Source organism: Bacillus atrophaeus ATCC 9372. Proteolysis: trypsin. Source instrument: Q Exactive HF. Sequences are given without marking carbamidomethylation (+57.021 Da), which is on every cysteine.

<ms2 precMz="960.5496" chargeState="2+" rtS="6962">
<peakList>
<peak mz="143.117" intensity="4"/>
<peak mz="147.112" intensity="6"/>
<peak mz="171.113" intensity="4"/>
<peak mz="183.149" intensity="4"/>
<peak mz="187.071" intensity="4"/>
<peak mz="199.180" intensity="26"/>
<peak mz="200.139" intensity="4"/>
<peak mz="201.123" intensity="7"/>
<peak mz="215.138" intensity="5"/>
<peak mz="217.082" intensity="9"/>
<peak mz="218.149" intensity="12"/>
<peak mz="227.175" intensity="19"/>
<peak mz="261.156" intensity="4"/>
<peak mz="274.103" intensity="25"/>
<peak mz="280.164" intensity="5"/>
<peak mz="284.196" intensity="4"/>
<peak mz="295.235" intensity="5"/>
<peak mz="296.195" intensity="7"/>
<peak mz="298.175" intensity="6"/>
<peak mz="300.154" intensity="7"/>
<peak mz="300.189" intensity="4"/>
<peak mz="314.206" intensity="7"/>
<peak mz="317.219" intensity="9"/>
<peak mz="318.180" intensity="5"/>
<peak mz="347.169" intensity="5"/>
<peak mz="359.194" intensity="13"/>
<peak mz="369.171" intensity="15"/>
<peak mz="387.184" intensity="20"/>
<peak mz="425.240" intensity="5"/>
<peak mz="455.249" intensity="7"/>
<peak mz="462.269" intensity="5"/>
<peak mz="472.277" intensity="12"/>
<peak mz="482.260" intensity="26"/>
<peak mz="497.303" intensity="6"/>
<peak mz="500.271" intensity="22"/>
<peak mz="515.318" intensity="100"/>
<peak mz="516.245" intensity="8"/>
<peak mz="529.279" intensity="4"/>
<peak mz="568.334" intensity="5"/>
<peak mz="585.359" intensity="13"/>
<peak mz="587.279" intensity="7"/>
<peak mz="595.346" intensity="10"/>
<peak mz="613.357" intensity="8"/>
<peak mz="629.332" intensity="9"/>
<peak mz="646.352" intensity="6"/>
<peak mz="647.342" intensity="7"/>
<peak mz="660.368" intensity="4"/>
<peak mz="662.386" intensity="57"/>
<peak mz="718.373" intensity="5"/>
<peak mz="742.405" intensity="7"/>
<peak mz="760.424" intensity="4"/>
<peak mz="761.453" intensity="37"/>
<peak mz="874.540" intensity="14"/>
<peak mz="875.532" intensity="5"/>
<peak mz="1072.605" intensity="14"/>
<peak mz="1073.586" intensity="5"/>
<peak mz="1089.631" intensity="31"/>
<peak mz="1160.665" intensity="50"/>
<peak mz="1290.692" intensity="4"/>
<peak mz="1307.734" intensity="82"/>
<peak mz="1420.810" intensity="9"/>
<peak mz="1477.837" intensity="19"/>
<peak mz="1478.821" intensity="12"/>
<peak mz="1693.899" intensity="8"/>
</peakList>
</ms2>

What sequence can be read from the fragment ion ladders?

With a charge of 2+, the precursor at m/z 960.5496 amounts to 1919.085 Da as a neutral molecule.

Here is the y series, read from the C-terminus and starting from water plus a proton (19.018):
y1 147.112: +128.094 = K
y2 218.149: +71.037 = A
y3 317.219: +99.070 = V
y5 515.318: +198.099 = a gap that could be P + T
y6 662.386: +147.068 = F
y7 761.453: +99.067 = V
y8 874.540: +113.087 = L/I
y10 1089.631: +215.091 = a gap that could be N + T, or Q + S
y11 1160.665: +71.034 = A
y12 1307.734: +147.069 = F
y13 1420.810: +113.076 = L/I
y14 1477.837: +57.027 = G
y16 1693.899: +216.062 = a gap that could be D + T, or E + S
From the last y ion to the intact peptide (MH+): 226.19 = residues left unassigned

b series, N-terminal residue first, counted from a proton (1.007):
b2 227.175: +226.168 = possibly L/I + L/I
b3 314.206: +87.031 = S
b? 500.271: +186.065 = a gap that could be W, or A + D, or E + G
b? 613.357: +113.086 = L/I
b? 760.424: +147.067 = F

Between the cleavages of b 314.206 and y 1477.837, by the precursor mass: 129.06 = E

Together the steps give <226.168>SEGLFA<215.091>LVF<198.099>VAK, with each open stretch written as its mass. Leu and Ile weigh the same, so both are written L.

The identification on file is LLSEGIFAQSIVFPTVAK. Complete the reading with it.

226.168: LL, 226.168 by calculation
215.091: QS, 215.091 by calculation
198.099: PT, 198.100 by calculation
Whole peptide: calculated 1919.077 Da, measured 1919.085.

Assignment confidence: confident, 99%
Peak assignments:
  143.117 GI-CO internal
  147.112 y1
  171.113 GI internal
  187.071 EG internal
  199.180 a2
  200.139 y2-H2O
  201.123 y2-NH3
  217.082 SE internal
  218.149 y2
  227.175 b2
  274.103 SEG internal
  280.164 PTV-H2O internal
  296.195 b3-H2O
  298.175 PTV internal
  300.154 EGI internal
  300.189 y3-NH3
  314.206 b3
  317.219 y3
  318.180 GIF internal
  347.169 FAQ internal
  387.184 LSEG internal
  425.240 b4-H2O
  472.277 a5
  482.260 b5-H2O
  497.303 y5-H2O
  500.271 b5
  515.318 y5
  585.359 a6
  595.346 b6-H2O
  613.357 b6
  662.386 y6
  742.405 b7-H2O
  760.424 b7
  761.453 y7
  874.540 y8
  1072.605 y10-NH3
  1089.631 y10
  1160.665 y11
  1307.734 y12
  1420.810 y13
  1477.837 y14
  1693.899 y16